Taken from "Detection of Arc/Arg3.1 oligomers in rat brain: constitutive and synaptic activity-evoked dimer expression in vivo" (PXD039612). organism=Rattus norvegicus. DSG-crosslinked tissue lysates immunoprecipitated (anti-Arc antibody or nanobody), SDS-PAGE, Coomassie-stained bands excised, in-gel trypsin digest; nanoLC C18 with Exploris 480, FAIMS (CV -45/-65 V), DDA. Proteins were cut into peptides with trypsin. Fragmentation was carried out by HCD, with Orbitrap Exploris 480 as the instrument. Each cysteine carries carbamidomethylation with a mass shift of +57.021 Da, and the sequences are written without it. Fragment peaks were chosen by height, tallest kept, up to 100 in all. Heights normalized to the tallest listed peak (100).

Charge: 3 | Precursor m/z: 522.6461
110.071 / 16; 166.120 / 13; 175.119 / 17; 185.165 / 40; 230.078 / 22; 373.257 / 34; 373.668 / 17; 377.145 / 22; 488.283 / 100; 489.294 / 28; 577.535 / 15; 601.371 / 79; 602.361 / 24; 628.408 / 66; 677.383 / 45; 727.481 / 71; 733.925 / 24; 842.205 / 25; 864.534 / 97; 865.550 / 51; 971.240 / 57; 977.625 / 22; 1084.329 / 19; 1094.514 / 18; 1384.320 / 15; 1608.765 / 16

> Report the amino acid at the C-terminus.
Arginine, i.e. R.

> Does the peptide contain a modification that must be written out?
Nope.

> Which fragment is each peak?
110.071,Imm-H
175.119,y1+
185.165,a2+
230.078,internal-DN
377.145,internal-DNF
628.408,y5+
677.383,y11++
727.481,y6+
733.925,y12++
864.534,y7+
977.625,y8+

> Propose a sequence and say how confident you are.
VLDNFLHVLINIR
Chance of being right: 99%